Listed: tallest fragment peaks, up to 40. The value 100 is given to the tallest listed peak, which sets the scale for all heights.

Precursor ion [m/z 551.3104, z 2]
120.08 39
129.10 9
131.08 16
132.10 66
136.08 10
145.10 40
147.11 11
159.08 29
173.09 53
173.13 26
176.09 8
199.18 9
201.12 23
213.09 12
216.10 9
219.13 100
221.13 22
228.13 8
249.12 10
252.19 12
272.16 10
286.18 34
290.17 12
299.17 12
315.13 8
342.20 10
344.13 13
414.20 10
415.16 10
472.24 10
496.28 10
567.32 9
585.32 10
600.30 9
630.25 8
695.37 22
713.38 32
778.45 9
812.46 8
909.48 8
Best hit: TALLDAAGVASL
Est. probability: 99%
Other contenders: none found
Modifications: none; Precursor error: -1.4 ppm; Matched intensity: 67%; Cleavages seen: 7 of 11; From protein: 60 kDa heat shock protein, mitochondrial (HSPD1, P10809); Precursor neutral mass: 1100.606 Da; Cleavage: one end was not made by the enzyme; Order not fixed by the main ion series: T1-A2, L4-A6, A7-G8
Identified fragments:
132.10 → y1
219.13 → y2
290.17 → y3
173.09 → b2
286.18 → b3
585.32 → b6
713.38 → b8
812.46 → b9
201.12 → y2-H2O
272.16 → y3-H2O
496.28 → b5-H2O
567.32 → b6-H2O
695.37 → b8-H2O
145.10 → a2
131.08 → internal AS-CO
159.08 → internal AS
228.13 → internal AGV
299.17 → internal AAGV
315.13 → internal DAAG
342.20 → internal LLD

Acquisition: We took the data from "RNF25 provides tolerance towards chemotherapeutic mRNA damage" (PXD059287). The sample analysed here came from Homo sapiens. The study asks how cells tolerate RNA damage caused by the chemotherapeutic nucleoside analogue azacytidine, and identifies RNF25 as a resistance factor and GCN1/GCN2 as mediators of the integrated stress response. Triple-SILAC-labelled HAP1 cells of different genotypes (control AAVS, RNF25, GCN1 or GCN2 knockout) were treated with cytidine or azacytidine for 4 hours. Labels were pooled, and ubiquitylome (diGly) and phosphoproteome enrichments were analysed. The sample: strain: HAP1; material: cells; dose: 5 µM; time: 4 hours; extract: diGly (ubiquitin remnant) peptide enrichment. The proteins were cleaved with trypsin. Instrument: Q Exactive Plus, HCD.